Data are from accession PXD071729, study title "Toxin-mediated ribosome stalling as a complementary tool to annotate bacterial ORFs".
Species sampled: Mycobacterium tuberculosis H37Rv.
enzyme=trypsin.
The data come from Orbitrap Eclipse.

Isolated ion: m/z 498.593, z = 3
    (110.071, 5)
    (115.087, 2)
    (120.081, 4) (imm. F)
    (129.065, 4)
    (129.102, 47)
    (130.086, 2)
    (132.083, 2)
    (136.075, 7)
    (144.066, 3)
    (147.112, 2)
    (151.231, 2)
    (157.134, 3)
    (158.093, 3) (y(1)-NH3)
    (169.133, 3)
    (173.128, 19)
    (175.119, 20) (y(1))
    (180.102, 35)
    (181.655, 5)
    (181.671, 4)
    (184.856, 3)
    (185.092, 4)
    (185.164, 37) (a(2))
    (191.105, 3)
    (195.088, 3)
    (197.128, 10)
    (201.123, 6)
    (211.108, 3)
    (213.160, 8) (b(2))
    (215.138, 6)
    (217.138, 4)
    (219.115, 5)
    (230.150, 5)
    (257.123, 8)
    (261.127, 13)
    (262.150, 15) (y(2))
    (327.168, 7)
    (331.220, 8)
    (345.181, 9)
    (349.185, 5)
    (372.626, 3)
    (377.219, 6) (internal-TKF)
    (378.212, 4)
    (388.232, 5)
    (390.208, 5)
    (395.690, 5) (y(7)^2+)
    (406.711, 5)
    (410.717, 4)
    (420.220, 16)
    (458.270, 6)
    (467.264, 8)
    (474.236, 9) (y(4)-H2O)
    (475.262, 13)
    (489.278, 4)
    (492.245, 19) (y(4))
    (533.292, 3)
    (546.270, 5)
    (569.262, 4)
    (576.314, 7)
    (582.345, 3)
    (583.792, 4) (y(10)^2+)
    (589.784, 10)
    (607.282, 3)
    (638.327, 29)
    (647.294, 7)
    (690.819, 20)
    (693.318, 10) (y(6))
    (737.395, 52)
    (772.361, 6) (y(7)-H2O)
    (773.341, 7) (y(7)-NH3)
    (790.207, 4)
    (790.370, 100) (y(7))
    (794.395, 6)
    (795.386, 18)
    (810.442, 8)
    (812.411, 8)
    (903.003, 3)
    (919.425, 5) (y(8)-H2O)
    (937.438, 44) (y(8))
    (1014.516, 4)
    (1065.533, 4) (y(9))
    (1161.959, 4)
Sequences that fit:
* LVDTKFPSNTESR [99%]
Formula: C64H104N18O23
Calculated monoisotopic mass: 1492.7522 Da
Explained intensity: 37%
Bonds covered: 9 of 12
Protein match: Uncharacterized protein Rv2206 (Rv2206, P9WLI5)
Residues: 193-205
Organism: Mycobacterium tuberculosis
Neutral mass: 1492.757 Da
Probably mixed in: LM(+15.99)VYSAAAR (2+, m/z 499.26): 261.127 b(2); 388.232 y(4); 475.262 y(5); 638.327 y(6); 737.395 y(7)